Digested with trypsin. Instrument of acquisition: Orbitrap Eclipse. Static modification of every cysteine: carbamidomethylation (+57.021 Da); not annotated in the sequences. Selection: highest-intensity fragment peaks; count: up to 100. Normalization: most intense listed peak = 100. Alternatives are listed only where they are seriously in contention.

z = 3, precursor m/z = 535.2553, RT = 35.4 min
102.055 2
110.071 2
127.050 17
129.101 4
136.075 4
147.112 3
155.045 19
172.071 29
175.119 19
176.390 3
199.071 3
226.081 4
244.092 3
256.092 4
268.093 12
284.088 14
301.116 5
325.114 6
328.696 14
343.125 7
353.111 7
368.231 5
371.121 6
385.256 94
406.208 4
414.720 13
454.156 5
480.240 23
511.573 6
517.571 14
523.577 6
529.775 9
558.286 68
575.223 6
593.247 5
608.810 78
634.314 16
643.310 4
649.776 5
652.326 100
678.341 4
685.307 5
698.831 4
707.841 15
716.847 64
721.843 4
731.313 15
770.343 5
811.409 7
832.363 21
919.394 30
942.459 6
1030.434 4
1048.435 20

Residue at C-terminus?
R, that is, arginine.

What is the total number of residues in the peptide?
15 residues.

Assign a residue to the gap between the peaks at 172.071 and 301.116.
Subtraction gives 129.045, which matches the residue mass of glutamate (E) (129.043).

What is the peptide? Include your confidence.
GNESTGVMGDRDPLR
Certainty: 0.99
Also possible: none

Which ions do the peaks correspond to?
imm E = 102.055, b2-NH3 = 155.045, b2 = 172.071, y1 = 175.119, int(NE-H2O) = 226.081, int(NE) = 244.092, b3-NH3 = 284.088, b3 = 301.116, y5++ = 328.696, y3-NH3 = 368.231, b4-NH3 = 371.121, y3 = 385.256, y7-NH3++ = 406.208, y7++ = 414.720, y8++ = 480.240, y9++ = 529.775, y10++ = 558.286, y11++ = 608.810, b13-H2O++ = 649.776, y12++ = 652.326, y13-H2O++ = 707.841, y13++ = 716.847, y7-NH3 = 811.409

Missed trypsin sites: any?
1, C-terminal to R11.

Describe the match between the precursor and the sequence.
With a calculated m/z of 535.2546, the error comes to +1.3 ppm.

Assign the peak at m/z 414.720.
The ion observed at m/z 414.720 is y7++. It represents the last 7 residues (GDRDPLR), charge 2+.